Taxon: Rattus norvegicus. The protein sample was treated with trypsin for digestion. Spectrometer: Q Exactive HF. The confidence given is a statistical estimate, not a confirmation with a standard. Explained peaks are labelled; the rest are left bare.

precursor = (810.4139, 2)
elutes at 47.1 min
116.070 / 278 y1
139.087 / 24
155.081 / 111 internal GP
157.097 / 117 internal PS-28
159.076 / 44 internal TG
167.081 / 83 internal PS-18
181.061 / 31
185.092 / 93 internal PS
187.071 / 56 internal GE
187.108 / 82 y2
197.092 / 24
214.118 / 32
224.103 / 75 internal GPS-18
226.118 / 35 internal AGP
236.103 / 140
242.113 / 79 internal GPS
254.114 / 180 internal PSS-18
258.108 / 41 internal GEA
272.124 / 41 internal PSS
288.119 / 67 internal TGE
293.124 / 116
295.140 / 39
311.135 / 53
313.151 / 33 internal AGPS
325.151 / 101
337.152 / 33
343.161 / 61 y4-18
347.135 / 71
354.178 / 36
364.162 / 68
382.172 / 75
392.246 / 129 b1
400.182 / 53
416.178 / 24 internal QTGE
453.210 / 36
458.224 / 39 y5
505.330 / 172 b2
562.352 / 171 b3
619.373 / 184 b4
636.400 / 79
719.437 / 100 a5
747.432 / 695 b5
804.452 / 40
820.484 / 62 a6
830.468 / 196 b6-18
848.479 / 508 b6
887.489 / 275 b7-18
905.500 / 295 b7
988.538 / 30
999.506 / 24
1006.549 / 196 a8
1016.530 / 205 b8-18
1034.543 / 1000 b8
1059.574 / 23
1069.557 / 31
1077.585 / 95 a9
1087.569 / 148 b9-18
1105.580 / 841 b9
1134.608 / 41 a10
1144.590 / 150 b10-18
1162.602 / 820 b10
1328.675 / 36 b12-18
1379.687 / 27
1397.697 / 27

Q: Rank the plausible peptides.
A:
- (+304.21)-SLGGQTGEAGPSSAP (confidence 99%)

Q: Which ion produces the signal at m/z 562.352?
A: The annotation at m/z 562.352 is b3, which stands for the first 3 residues (SLG), charge 1+.

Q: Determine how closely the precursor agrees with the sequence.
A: Theoretical m/z 810.4134; mass error +0.6 ppm.